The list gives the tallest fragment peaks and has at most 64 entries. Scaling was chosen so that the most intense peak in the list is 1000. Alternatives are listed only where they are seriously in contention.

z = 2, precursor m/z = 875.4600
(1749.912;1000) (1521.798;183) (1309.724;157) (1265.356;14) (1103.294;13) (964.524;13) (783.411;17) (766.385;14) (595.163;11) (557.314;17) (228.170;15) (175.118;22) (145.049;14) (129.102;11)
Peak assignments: y1 = 175.118; y4 = 557.314; y6-NH3 = 766.385; y6 = 783.411; y8-NH3 = 964.524; y11 = 1309.724; y13 = 1521.798; prec = 1749.912
Peptide: VEPDSQIVVPERPER
Conf.: very likely, 90%
Other possibilities: none close
Calculated monoisotopic mass: 1748.9057 Da; Error: -0.2 ppm; Matched intensity: 95%; Bond coverage: 5 of 14; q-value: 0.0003; Source protein: Polysaccharide export protein (Fjoh_0353, A5FN31); Order not shown by the fragments: V1-E2, P3-D4, S5-V9, P10-E11, R12-E14

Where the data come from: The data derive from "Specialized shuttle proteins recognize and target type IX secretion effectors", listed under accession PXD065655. Species of origin: Flavobacterium johnsoniae. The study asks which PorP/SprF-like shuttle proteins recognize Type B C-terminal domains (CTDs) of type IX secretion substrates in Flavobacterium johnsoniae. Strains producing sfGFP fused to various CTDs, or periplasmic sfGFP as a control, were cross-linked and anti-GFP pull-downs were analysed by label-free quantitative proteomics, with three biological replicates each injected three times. Conditions of this sample: strain: CJ1827 (streptomycin-resistant derivative of ATCC 17061); material: cell lysate; medium: Casitone Yeast Extract (CYE); extract: anti-GFP co-immunoprecipitation after DSSO cross-linking. Proteolysis was carried out with trypsin. Run on Q Exactive Plus. Where isotope peaks gave a fragment's charge, it was converted to its singly charged m/z.